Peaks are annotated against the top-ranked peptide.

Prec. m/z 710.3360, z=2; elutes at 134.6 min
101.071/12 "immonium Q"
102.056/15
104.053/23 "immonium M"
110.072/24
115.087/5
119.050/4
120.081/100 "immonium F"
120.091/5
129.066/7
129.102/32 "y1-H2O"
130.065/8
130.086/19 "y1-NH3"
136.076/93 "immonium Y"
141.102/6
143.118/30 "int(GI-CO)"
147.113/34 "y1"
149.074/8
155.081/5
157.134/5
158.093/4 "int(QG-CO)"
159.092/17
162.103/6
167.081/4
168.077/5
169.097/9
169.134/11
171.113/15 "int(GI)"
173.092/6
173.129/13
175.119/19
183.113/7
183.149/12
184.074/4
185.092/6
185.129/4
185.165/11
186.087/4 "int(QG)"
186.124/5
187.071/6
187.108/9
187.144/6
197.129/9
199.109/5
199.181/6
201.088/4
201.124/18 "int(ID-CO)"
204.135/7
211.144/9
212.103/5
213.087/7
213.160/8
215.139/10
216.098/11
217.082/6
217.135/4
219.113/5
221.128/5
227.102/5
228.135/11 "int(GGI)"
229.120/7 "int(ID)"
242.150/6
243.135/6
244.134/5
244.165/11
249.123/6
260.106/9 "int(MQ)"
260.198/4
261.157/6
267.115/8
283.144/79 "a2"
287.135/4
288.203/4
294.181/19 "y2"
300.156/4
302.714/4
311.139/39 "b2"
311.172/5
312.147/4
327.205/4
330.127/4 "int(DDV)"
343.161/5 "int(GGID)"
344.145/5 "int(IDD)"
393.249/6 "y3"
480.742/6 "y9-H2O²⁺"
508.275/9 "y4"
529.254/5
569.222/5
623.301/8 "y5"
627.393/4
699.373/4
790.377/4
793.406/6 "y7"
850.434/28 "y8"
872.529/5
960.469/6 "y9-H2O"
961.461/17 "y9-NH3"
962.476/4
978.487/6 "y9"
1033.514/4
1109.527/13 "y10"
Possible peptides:
1. FYMQGGIDDVFK, high
Mods: none; Molecular formula: C66H94N14O19S; Mass error: +2.4 ppm; Explained intensity: 59%; Cleavages seen: 9 of 11; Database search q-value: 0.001; Source protein: ATP synthase subunit beta, mitochondrial (atp-2, P46561); Observed mass: 1418.657 Da

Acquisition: The study covers Caenorhabditis elegans and Homo sapiens. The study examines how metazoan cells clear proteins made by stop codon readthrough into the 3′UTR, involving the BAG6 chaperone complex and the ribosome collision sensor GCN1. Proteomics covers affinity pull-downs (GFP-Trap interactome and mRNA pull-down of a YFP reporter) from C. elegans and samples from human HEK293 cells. Proteolysis was carried out with trypsin. MS instrument: Q Exactive HF | fragmentation: HCD.